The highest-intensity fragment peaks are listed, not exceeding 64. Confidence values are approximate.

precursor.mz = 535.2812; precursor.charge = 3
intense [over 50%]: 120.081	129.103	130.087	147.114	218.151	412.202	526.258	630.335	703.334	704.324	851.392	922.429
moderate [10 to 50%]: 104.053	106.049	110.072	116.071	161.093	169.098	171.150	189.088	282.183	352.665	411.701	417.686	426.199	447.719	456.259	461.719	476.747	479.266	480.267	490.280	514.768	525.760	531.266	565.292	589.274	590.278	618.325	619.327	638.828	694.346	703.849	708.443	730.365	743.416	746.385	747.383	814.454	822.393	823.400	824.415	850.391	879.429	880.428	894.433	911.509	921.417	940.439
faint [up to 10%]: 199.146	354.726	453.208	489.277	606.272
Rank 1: VVEFTGPGADGDRRK
Est. probability: 99%
Modified residues: none | Monoisotopic mass: 1602.8114 Da | Precursor error: +6.4 ppm | Explained intensity: 20% | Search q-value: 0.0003 | Precursor neutral mass: 1602.822 Da | Residues whose order the peaks leave open: G6-A9, D10-R14
Fragment annotation: y1 = 147.11 | y6 = 746.39 | y10(2+) = 514.77 | y11(2+) = 565.29 | y12(2+) = 638.83 | b2 = 199.15 | y1-H2O = 129.10 | y1-NH3 = 130.09 | y13-H2O(2+) = 694.35 | a2 = 171.15 | Imm-F = 120.08

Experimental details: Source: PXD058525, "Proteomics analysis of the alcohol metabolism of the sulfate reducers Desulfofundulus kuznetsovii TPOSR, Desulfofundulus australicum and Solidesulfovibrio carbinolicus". Recorded for this sample: material: cells; genotype: wild type; treatment: electron donor: ethanol; dose: 20 mM; medium: sulfate basal medium with cobalt and vitamin B12; time: mid-exponential phase. Protein digestion was performed with trypsin. Spectra were acquired by HCD fragmentation; the instrument was Orbitrap Exploris 480.